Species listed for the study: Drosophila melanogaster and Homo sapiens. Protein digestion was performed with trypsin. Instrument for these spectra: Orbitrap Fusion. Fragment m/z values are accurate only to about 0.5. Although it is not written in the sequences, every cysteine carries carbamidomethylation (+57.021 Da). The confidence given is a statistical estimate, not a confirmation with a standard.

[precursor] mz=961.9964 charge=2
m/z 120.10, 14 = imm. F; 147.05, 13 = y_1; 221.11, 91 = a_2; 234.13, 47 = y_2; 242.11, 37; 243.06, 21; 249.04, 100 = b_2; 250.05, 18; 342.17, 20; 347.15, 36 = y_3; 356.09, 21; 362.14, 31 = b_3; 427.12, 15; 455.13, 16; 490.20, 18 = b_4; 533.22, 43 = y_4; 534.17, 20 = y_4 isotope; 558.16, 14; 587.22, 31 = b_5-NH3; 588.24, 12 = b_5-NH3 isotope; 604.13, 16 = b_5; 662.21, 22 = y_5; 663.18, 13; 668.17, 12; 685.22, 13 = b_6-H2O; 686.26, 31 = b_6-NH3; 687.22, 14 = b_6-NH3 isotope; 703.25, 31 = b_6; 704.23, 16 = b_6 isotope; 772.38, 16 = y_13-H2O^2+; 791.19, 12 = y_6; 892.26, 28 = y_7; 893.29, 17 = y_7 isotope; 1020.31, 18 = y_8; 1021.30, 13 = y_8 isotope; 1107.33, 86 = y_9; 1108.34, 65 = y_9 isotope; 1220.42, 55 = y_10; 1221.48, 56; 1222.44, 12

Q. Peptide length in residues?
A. 16 residues.

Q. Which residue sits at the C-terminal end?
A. Lysine, symbol K.

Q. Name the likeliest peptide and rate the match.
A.
1) TFLQNVLSQTEEWLSK: 99%

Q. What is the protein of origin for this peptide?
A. Mitotic spindle assembly checkpoint protein MAD2A (mad2, Q9VRQ2, Drosophila melanogaster), residues 63 to 78.

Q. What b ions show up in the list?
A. b2, b3, b4, b5 and b6.